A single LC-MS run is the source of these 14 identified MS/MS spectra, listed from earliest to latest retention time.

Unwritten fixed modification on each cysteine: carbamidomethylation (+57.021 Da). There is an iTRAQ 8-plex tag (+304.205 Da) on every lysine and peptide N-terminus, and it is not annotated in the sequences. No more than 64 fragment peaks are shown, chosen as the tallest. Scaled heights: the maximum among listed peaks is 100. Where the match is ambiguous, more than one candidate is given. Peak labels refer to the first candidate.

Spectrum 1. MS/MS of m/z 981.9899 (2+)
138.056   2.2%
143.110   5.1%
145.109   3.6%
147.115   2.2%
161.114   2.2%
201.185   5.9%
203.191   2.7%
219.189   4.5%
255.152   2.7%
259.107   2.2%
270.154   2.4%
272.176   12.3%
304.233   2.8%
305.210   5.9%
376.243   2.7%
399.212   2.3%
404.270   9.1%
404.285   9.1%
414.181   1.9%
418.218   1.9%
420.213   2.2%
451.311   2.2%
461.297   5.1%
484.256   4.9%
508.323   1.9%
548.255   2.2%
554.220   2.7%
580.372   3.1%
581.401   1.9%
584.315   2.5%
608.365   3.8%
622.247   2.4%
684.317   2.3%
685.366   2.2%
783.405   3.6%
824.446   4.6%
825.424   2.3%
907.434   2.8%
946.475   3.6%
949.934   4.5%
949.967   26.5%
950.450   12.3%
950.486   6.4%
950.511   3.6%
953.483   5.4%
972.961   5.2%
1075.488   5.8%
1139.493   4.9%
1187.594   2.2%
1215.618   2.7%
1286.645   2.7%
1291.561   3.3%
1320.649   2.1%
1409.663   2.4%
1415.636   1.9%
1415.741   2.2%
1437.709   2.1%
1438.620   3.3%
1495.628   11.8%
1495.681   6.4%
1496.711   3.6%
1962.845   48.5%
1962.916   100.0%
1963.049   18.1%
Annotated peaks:
m/z 272.176: y(2)
m/z 305.210: tag ion
m/z 404.285: b(1)
m/z 461.297: b(2)
m/z 548.255: y(4)
m/z 580.372: a(3)
m/z 608.365: b(3)
m/z 824.446: b(5)
m/z 949.967: precursor-CH4SO++
m/z 953.483: b(6)
m/z 972.961: precursor-H2O++
m/z 1139.493: y(9)
m/z 1215.618: b(8)
m/z 1286.645: b(9)
Best hit: VGFTDEYVAEM[Oxidation]EPR
Confidence: very likely, 90%
Intensity explained: 22% | Bonds covered: 9 of 13

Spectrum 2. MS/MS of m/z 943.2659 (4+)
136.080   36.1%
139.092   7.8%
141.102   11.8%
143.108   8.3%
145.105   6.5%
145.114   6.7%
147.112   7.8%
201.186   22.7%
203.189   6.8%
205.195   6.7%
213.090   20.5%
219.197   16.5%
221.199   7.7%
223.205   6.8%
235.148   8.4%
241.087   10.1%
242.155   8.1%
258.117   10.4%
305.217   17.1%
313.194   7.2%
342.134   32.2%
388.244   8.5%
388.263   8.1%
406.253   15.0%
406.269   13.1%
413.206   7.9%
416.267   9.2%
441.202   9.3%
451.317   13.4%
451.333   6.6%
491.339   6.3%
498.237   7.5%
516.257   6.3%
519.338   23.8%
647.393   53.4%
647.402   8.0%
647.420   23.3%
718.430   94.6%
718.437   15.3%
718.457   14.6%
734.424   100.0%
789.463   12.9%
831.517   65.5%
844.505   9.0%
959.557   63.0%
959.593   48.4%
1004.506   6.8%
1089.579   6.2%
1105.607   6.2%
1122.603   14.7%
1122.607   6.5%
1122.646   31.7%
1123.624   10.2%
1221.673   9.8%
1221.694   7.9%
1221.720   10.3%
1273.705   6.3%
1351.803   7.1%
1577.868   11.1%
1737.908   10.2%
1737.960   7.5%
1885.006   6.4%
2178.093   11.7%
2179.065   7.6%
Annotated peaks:
m/z 406.253: b(1)
m/z 451.317: y(1)
m/z 519.338: b(2)
m/z 647.402: b(3)
m/z 718.437: b(4)
m/z 734.424: y(4)
m/z 789.463: y(9)++
m/z 831.517: b(5)
m/z 959.593: b(6)
m/z 1089.579: y(14)++
m/z 1105.607: b(7)-NH3
m/z 1122.646: b(7)
m/z 1221.720: b(8)
m/z 1737.960: y(10)
Best hit: TLQALQYVQENPDEVCPAGWKPGEK
Confidence: near certain, 99%
Intensity explained: 33% | Bonds covered: 13 of 24

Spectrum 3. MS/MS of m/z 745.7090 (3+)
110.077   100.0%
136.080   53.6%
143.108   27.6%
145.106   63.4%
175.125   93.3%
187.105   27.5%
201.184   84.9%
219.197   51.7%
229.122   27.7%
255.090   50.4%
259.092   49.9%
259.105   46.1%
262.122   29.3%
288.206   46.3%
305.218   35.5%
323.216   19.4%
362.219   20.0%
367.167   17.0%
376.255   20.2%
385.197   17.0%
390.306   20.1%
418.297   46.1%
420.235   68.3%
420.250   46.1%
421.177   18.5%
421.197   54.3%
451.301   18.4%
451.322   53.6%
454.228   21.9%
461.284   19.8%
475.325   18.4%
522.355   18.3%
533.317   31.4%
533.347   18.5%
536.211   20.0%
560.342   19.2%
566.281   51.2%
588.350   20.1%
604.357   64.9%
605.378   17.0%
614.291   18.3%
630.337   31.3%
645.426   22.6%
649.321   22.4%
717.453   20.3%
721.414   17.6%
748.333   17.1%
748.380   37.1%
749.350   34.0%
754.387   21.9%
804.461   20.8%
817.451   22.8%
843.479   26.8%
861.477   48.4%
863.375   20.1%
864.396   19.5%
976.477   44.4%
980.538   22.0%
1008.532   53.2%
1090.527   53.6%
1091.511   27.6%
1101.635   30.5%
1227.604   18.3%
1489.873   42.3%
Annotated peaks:
m/z 420.235: b(1)
m/z 533.317: b(2)
m/z 536.211: y(4)
m/z 604.357: b(3)
m/z 614.291: y(10)++
m/z 630.337: b(9)++
m/z 717.453: b(4)
m/z 748.380: y(6)
m/z 804.461: b(5)
m/z 843.479: b(6)-H2O
m/z 863.375: y(7)
m/z 976.477: y(8)
m/z 1090.527: y(9)
Best hit: DLALSGFHNLDVIDMDR
Confidence: near certain, 99%
Intensity explained: 21% | Bonds covered: 11 of 16

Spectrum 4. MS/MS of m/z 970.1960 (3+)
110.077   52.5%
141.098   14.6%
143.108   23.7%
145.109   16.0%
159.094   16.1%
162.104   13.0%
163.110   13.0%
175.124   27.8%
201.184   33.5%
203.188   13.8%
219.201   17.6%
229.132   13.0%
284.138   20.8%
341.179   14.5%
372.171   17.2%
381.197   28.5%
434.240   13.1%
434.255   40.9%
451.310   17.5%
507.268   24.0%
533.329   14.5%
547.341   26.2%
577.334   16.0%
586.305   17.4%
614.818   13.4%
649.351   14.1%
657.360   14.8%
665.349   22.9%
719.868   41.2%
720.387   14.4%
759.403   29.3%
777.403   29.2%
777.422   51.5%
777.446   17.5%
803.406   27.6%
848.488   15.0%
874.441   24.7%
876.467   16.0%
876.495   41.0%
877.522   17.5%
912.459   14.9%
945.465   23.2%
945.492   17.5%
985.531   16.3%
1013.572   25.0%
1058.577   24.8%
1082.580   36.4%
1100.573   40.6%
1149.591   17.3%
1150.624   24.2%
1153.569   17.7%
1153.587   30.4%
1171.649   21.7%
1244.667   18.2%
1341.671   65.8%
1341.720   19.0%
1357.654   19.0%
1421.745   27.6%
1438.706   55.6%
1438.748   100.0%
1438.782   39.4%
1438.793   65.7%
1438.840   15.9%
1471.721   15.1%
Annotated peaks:
m/z 159.094: imm(W)
m/z 434.255: b(1)
m/z 547.341: b(2)
m/z 777.422: b(4)
m/z 803.406: y(6)
m/z 874.441: y(7)
m/z 876.495: b(5)
m/z 945.492: y(8)
m/z 1013.572: b(6)
m/z 1058.577: y(9)
m/z 1082.580: b(7)-H2O
m/z 1100.573: b(7)
m/z 1171.649: b(8)
m/z 1244.667: y(10)
m/z 1341.720: y(11)
m/z 1421.745: y(12)-NH3
m/z 1438.748: y(12)
Best hit: ELTEVHSAWLPPWLAAHYVQTR
Confidence: near certain, 99%
Intensity explained: 34% | Bonds covered: 14 of 21

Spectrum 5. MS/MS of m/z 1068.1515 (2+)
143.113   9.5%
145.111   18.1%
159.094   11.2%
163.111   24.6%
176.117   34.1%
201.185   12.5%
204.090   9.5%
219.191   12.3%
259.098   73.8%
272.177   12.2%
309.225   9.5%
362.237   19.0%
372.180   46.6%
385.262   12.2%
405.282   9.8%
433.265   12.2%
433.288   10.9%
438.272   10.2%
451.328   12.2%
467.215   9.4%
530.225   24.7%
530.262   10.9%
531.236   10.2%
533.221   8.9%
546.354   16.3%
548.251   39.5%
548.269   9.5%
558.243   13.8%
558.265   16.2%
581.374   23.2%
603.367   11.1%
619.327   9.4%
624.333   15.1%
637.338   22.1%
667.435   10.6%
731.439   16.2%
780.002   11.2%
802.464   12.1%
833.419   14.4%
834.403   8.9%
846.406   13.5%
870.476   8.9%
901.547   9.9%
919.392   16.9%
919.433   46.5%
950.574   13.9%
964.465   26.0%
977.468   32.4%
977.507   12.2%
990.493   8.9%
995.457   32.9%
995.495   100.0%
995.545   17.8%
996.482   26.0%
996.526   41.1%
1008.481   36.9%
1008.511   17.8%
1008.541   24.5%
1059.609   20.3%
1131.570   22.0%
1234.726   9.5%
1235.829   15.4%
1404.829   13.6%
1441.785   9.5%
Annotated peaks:
m/z 362.237: b(1)
m/z 385.262: y(3)
m/z 405.282: a(2)
m/z 433.265: b(2)
m/z 546.354: b(3)
m/z 581.374: y(5)
m/z 603.367: b(4)
m/z 731.439: b(5)
m/z 802.464: b(6)
m/z 901.547: b(7)
m/z 950.574: y(8)
m/z 1059.609: precursor-NH3++
m/z 1234.726: y(11)
m/z 1404.829: y(13)
m/z 1441.785: b(12)
Best hit: GALGQAVNAVQQLPVPIR
Confidence: near certain, 99%
Intensity explained: 17% | Bonds covered: 11 of 17

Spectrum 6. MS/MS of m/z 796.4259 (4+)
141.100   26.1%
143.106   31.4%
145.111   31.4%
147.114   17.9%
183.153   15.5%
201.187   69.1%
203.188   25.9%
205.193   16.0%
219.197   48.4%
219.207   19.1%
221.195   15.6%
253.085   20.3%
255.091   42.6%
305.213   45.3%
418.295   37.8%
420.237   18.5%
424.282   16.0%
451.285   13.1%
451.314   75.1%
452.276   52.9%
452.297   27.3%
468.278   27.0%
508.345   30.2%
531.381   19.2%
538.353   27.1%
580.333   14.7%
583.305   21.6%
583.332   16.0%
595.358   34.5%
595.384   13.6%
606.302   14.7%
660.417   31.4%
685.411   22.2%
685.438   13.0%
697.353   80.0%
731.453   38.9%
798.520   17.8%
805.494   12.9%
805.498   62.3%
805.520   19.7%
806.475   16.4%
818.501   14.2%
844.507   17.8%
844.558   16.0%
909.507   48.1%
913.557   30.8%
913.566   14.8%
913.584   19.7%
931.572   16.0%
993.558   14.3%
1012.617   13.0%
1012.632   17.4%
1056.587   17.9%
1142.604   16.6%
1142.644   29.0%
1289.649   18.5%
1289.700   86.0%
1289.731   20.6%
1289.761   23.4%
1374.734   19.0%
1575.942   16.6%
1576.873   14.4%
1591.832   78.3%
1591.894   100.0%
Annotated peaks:
m/z 305.213: tag ion
m/z 418.295: b(1)
m/z 451.314: y(1)
m/z 508.345: y(2)
m/z 531.381: b(2)
m/z 660.417: b(3)
m/z 731.453: b(4)
m/z 805.498: y(5)
m/z 844.558: b(5)
m/z 913.566: b(6)-H2O
m/z 931.572: b(6)
m/z 1012.632: b(7)-H2O
Best hit: IIEALSVEGSSGQNIASSNTDPLSGK
Confidence: very likely, 90%
Intensity explained: 22% | Bonds covered: 9 of 25

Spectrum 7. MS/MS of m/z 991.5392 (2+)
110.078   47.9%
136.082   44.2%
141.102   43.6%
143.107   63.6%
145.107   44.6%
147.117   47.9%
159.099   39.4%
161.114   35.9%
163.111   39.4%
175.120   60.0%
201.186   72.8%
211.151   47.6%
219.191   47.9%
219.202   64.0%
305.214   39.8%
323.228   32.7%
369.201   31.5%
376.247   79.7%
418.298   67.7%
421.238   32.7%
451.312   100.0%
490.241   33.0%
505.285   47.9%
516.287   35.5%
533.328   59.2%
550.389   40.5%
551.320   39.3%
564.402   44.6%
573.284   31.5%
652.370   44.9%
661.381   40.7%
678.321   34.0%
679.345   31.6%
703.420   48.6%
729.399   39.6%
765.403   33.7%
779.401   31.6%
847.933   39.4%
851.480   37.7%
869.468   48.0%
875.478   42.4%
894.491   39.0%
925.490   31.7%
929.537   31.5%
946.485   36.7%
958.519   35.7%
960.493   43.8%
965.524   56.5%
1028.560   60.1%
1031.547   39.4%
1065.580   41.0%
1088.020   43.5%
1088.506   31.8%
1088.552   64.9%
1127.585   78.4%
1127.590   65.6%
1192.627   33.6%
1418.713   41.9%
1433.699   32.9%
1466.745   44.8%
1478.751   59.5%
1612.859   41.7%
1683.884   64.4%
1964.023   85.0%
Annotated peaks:
m/z 175.120: y(1)
m/z 305.214: tag ion
m/z 376.247: b(1)
m/z 505.285: b(2)
m/z 516.287: y(4)
m/z 652.370: b(3)
m/z 894.491: b(5)
m/z 965.524: b(6)
m/z 1088.552: y(10)
m/z 1466.745: b(11)
Best hit: AEFIEALSTAENQVR
Confidence: near certain, 99%
Intensity explained: 17% | Bonds covered: 7 of 14

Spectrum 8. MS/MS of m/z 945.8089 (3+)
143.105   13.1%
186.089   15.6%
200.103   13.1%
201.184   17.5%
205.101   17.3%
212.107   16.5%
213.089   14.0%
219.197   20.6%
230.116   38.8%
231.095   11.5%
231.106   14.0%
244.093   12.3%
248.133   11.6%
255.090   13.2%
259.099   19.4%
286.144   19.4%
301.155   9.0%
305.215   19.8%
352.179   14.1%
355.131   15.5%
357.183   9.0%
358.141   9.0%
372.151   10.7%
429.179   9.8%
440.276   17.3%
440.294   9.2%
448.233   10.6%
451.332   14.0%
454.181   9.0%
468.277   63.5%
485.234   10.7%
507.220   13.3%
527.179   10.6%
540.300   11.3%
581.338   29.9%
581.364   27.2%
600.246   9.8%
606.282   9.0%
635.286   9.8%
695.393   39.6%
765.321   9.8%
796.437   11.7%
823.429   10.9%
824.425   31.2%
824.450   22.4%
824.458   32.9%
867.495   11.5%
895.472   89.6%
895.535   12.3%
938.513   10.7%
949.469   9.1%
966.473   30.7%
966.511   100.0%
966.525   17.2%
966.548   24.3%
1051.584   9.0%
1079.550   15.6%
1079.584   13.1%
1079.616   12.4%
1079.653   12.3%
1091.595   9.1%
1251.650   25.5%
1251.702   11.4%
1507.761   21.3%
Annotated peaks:
m/z 230.116: y(2)-H2O
m/z 231.095: y(2)-NH3
m/z 244.093: int GDA
m/z 301.155: y(3)-H2O
m/z 305.215: tag ion
m/z 372.151: int DANA
m/z 440.276: a(1)
m/z 468.277: b(1)
m/z 581.364: b(2)
m/z 695.393: b(3)
m/z 824.450: b(4)
m/z 867.495: a(5)
m/z 895.472: b(5)
m/z 966.525: b(6)
m/z 1079.616: b(7)
m/z 1251.650: b(9)
m/z 1507.761: b(12)
Best hit: YLNEAALGDANADAINSGTFFGAQT
Confidence: very likely, 90%
Intensity explained: 37% | Bonds covered: 9 of 24

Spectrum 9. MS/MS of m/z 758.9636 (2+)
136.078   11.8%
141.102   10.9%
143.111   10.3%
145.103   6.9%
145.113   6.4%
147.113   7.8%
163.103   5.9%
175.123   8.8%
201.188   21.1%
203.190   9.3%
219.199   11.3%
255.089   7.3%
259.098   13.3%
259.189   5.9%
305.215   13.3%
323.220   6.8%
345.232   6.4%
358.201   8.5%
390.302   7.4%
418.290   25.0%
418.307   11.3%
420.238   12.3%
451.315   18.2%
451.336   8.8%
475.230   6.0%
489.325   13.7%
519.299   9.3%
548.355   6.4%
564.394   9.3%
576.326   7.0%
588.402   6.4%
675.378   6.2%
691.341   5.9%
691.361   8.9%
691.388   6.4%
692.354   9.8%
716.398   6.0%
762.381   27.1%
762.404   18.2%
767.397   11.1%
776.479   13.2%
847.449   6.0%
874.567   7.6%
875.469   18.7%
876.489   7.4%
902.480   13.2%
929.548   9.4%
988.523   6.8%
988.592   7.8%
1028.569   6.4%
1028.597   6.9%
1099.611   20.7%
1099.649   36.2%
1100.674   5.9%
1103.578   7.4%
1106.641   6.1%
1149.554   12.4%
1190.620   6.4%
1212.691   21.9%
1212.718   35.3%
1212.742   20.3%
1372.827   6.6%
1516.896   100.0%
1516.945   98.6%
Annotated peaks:
m/z 358.201: y(6)++
m/z 390.302: a(1)
m/z 418.290: b(1)
m/z 489.325: b(2)
m/z 588.402: b(3)
m/z 929.548: y(8)
m/z 1028.597: y(9)
m/z 1099.649: y(10)
Best hit: IAVTLLQEIGR
Confidence: very likely, 90%
Intensity explained: 13% | Bonds covered: 4 of 10

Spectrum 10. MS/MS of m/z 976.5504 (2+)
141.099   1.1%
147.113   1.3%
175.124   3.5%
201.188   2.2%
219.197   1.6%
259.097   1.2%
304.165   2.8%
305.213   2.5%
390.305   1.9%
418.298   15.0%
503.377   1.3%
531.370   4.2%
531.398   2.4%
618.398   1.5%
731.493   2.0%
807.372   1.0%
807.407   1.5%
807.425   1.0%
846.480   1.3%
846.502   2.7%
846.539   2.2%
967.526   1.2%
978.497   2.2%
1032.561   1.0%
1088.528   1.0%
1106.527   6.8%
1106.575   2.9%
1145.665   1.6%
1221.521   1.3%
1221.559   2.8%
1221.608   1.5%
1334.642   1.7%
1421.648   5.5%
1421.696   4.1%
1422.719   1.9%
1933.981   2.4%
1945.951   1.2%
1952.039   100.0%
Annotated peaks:
m/z 304.165: y(2)
m/z 305.213: tag ion
m/z 390.305: a(1)
m/z 418.298: b(1)
m/z 503.377: a(2)
m/z 731.493: b(4)
m/z 807.407: y(6)
m/z 846.539: b(5)
m/z 967.526: precursor-H2O++
m/z 1088.528: y(9)-H2O
m/z 1106.527: y(9)
m/z 1145.665: b(8)
m/z 1221.559: y(10)
m/z 1334.642: y(11)
m/z 1421.696: y(12)
Best hit: LLSLDEGLFLNEER
Confidence: near certain, 99%
Intensity explained: 25% | Bonds covered: 7 of 13

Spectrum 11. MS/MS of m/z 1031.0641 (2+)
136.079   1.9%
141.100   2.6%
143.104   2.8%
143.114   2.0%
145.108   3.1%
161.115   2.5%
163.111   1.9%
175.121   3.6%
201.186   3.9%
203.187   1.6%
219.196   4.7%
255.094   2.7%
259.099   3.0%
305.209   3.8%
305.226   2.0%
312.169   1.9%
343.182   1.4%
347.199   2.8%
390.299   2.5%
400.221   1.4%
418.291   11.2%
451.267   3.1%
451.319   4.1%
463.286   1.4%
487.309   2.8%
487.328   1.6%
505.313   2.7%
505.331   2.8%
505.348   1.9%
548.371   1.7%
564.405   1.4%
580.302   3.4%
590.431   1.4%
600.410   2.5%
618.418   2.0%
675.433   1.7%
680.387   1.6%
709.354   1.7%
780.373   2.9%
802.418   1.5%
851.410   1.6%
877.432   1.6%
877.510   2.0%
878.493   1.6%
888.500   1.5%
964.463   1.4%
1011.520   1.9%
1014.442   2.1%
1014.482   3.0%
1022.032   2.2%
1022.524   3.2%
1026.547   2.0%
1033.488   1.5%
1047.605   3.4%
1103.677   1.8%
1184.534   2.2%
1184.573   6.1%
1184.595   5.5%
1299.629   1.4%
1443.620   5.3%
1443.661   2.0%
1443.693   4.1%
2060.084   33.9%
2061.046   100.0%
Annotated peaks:
m/z 175.121: y(1)
m/z 390.299: a(1)
m/z 418.291: b(1)
m/z 451.267: y(3)
m/z 487.309: b(2)-H2O
m/z 505.331: b(2)
m/z 580.302: y(4)
m/z 600.410: b(3)-H2O
m/z 618.418: b(3)
m/z 675.433: b(4)
m/z 709.354: y(5)
m/z 780.373: y(6)
m/z 851.410: y(7)
m/z 877.510: b(6)
m/z 1014.482: y(8)
m/z 1022.032: precursor-H2O++
m/z 1022.524: precursor-NH3++
m/z 1047.605: b(8)
m/z 1184.595: y(10)
m/z 1299.629: y(11)
m/z 1443.661: y(13)
Best hit: ISIGSDAVYAAEEYLR
Confidence: near certain, 99%
Intensity explained: 22% | Bonds covered: 13 of 15

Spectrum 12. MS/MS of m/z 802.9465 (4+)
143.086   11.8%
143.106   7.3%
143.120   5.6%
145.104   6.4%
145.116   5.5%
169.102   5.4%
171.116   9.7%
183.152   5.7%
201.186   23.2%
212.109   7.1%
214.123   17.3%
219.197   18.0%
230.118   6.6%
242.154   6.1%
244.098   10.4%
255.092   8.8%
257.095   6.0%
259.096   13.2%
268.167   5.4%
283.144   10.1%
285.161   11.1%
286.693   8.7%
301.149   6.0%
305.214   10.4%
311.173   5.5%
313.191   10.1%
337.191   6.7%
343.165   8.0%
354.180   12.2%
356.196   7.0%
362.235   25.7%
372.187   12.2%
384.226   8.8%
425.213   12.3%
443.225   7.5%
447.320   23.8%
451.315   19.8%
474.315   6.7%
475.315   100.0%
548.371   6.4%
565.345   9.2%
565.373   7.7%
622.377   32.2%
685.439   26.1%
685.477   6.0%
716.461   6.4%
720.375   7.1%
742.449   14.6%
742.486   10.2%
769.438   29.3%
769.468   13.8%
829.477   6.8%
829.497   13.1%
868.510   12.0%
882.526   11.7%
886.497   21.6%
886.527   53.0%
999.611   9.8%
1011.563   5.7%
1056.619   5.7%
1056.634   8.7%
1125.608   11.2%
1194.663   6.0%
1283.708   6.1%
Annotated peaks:
m/z 301.149: int AASA
m/z 362.235: b(1)
m/z 447.320: a(2)
m/z 451.315: y(1)
m/z 475.315: b(2)
m/z 622.377: y(3)
m/z 685.439: b(4)
m/z 742.486: b(5)
m/z 769.438: y(4)
m/z 829.497: b(6)
m/z 868.510: b(7)-H2O
m/z 882.526: y(5)
m/z 886.527: b(7)
m/z 999.611: b(8)
m/z 1011.563: y(6)
m/z 1056.634: b(9)
m/z 1125.608: y(7)
m/z 1283.708: b(12)-H2O
Best hit: GLPLGSGLGSSAASAAAAAVAVNEIFGNK
Confidence: very likely, 90%
Intensity explained: 49% | Bonds covered: 14 of 28

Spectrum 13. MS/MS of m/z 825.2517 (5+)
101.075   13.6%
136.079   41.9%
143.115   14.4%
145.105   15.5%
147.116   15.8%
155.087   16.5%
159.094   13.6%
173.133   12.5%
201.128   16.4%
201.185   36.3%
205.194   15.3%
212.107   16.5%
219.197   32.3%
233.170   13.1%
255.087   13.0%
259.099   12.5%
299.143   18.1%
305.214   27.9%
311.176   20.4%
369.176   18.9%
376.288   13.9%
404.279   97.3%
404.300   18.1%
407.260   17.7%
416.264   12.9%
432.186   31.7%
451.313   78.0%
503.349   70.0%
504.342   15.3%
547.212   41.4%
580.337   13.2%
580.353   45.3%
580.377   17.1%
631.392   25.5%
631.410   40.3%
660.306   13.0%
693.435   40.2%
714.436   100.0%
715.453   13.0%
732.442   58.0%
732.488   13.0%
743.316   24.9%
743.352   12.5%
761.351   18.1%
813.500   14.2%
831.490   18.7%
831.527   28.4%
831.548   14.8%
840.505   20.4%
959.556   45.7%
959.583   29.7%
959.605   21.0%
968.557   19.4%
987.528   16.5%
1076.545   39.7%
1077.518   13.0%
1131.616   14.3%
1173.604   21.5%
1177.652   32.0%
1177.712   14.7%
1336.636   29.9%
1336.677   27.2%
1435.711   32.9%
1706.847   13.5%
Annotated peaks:
m/z 376.288: a(1)
m/z 404.279: b(1)
m/z 432.186: int PGYN
m/z 451.313: y(1)
m/z 503.349: b(2)
m/z 547.212: int PGYND
m/z 580.353: y(2)
m/z 631.410: b(3)
m/z 693.435: y(3)
m/z 714.436: b(4)-H2O
m/z 732.442: b(4)
m/z 813.500: b(5)-H2O
m/z 831.527: b(5)
m/z 840.505: y(4)
m/z 959.583: b(6)
m/z 968.557: y(6)
m/z 1131.616: y(7)
m/z 1706.847: b(13)-NH3
Best hit: VVQTVQFAPGYNDLTLLSQTVGLQNYGAFLEK
Confidence: very likely, 90%
Intensity explained: 45% | Bonds covered: 12 of 31

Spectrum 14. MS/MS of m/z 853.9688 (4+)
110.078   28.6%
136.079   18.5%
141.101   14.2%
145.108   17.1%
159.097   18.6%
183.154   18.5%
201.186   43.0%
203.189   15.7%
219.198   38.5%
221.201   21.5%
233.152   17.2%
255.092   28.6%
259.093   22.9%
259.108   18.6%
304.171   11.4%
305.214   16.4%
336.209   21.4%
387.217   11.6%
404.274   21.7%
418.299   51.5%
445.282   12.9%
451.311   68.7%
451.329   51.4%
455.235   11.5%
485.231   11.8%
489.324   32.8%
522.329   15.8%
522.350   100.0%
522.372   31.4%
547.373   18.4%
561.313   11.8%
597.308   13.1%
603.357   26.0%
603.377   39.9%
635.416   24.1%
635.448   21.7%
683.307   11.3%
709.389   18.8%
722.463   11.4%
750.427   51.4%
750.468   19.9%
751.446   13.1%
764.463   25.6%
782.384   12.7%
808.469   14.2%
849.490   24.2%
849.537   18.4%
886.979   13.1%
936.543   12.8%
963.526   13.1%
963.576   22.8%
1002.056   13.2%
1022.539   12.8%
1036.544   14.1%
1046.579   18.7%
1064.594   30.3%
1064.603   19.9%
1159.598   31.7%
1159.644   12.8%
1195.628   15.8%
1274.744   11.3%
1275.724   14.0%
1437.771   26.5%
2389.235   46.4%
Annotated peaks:
m/z 305.214: tag ion
m/z 418.299: b(1)
m/z 451.311: y(1)
m/z 522.350: y(2)
m/z 597.308: y(8)-NH3++
m/z 603.377: b(3)
m/z 635.448: y(3)
m/z 936.543: b(14)++
m/z 1002.056: b(15)++
m/z 1046.579: b(7)-H2O
m/z 1064.603: b(7)
m/z 1159.644: b(18)++
m/z 1274.744: b(9)
Best hit: LANFVNTPLYVVHVMSIDAMEEIAK
Confidence: very likely, 90%
Intensity explained: 27% | Bonds covered: 10 of 24

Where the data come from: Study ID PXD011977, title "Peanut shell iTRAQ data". Taxon: Arachis hypogaea. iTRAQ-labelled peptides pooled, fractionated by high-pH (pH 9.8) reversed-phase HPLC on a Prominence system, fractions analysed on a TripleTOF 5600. Sample details: run type: fraction series; material: shell; extract: high-pH reversed-phase peptide fraction; itraq channels: mixed treatment conditions. The proteins underwent trypsin digestion. Spectrometer: TripleTOF 5600.